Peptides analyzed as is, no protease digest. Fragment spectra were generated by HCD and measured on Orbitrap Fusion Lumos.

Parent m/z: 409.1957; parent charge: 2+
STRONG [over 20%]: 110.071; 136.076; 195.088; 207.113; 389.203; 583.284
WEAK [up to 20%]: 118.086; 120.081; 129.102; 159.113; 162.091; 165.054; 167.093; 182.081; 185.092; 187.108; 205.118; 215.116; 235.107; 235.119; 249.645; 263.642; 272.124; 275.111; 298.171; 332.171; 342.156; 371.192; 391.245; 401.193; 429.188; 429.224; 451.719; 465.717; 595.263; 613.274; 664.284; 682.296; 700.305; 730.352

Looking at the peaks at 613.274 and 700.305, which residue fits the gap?
Between the peaks lies a gap of 87.031, matching serine (S), for which the residue mass is 87.032.

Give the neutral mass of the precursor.
Result 816.377 Da; calc: (m/z − 1.00728) × 2.

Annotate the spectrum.
207.113  a(2)
389.203  y(4)
583.284  y(6)
110.071  immonium H
195.088  int(GH)
120.081  immonium F
429.188  b(4)
401.193  a(4)
205.118  y(2)
118.086  y(1)
185.092  int(PS)
342.156  int(FGH)
682.296  b(7)-H2O
187.108  y(2)-H2O
730.352  y(7)
167.093  int(GH-CO)
371.192  y(4)-H2O
613.274  b(6)
235.107  b(2)
595.263  b(6)-H2O
700.305  b(7)
235.119  int(HP)
272.124  int(PSS)

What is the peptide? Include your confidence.
SFGHPSSV
Reliability: 99%

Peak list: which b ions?
b2, b4, b6 and b7.